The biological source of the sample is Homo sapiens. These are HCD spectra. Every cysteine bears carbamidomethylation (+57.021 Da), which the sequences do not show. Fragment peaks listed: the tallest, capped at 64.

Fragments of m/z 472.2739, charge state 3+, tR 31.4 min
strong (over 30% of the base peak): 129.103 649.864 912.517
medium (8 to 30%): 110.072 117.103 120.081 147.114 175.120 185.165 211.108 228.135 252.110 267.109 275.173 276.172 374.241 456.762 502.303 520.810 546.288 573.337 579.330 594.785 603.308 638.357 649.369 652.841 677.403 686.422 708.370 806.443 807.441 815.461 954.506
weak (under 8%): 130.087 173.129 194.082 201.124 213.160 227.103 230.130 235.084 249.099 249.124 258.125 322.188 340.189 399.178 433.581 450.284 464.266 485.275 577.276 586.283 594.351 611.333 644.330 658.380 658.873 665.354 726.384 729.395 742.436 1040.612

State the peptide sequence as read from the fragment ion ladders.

A precursor at m/z 472.2739 with charge 3+ means a neutral mass of 1413.800 Da.

y series from the C-terminal end, starting value H2O + H+ (19.018):
y1 147.114: +128.096 = K
y 275.173: +128.059 = a gap that could be Q, or A + G
y 374.241: +99.068 = V
y 502.303: +128.062 = Q
y 573.337: +71.034 = A
y 686.422: +113.085 = L/I
y 815.461: +129.039 = E
y 912.517: +97.056 = P
y 1040.612: +128.095 = K
Delta mass, final y ion to intact peptide (MH+): 374.20 = an unresolved gap

b series, read from the N-terminus, beginning at a proton (1.007):
b2 228.135: +227.128 = a gap that could be A + R, or L/I + N, or Q + V
b 729.395: +501.260 = an unresolved gap

Given the precursor mass, the b ion at 228.135 and the y ion at 1040.612 break bonds that are 147.07 apart: F

Combined: <gap 227.128>FKPELAQV<gap 128.059>K. These steps give only the mass of each gap. L is written for L/I.

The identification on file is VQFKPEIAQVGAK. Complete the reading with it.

VQ weighs 227.127, for the gap of 227.128.
GA weighs 128.059, for the gap of 128.059.
Whole peptide: calculated 1413.798 Da, measured 1413.800.

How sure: firm, 99%
Assignments:
- imm F, 120.081
- y1-H2O, 129.103
- y1-NH3, 130.087
- y1, 147.114
- y2-NH3, 201.124
- b2-NH3, 211.108
- internal PE, 227.103
- b2, 228.135
- y3, 275.173
- internal FK, 276.172
- internal PEI, 340.189
- y4, 374.241
- y9++, 456.762
- y5-NH3, 485.275
- y5, 502.303
- y10++, 520.810
- y6, 573.337
- y11++, 594.351
- internal PEIAQV, 638.357
- y12-H2O++, 649.369
- y12-NH3++, 649.864
- y12++, 658.380
- y7, 686.422
- b6, 729.395
- y8, 815.461
- y9, 912.517
- y10, 1040.612